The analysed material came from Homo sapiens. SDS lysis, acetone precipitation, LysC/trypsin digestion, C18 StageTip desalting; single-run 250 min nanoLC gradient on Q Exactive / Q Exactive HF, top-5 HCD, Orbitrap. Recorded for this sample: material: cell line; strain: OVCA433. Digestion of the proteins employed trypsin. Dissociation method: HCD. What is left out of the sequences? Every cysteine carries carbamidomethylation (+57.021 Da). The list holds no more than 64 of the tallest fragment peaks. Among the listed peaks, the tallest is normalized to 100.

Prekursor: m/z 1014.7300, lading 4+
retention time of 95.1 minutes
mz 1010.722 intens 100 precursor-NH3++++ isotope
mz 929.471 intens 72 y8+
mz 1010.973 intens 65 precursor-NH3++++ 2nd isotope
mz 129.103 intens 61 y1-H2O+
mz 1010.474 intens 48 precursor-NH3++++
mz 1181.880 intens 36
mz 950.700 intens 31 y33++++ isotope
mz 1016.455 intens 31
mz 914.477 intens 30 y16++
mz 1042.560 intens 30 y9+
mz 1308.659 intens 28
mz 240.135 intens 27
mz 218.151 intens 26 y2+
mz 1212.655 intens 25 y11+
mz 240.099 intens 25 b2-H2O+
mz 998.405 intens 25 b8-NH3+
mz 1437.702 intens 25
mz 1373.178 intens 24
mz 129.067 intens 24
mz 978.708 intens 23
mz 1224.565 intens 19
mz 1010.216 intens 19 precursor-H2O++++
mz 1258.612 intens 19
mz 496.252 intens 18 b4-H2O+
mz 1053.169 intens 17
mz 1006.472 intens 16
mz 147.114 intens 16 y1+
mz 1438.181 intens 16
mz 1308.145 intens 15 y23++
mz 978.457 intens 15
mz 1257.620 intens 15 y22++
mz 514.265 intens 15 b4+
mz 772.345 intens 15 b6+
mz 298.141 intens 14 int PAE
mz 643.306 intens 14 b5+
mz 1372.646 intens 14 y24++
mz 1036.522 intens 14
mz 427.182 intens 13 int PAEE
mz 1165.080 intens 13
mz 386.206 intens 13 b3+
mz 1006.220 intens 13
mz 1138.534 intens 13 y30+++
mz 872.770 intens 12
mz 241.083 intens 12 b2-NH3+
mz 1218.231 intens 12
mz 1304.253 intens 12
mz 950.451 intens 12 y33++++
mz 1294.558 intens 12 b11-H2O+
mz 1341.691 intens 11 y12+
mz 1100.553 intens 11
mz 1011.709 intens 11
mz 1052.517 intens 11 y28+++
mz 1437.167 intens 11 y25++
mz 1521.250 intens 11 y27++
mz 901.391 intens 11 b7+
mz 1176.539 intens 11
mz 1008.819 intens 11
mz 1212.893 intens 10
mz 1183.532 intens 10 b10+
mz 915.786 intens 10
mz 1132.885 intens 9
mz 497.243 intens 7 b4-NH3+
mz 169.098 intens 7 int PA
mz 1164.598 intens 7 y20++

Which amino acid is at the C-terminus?
The residue is lysine (K).

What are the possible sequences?
(+42.01)-SQKQEEENPAEETGEEKQDTQEKEGILPERAEEAK - 99%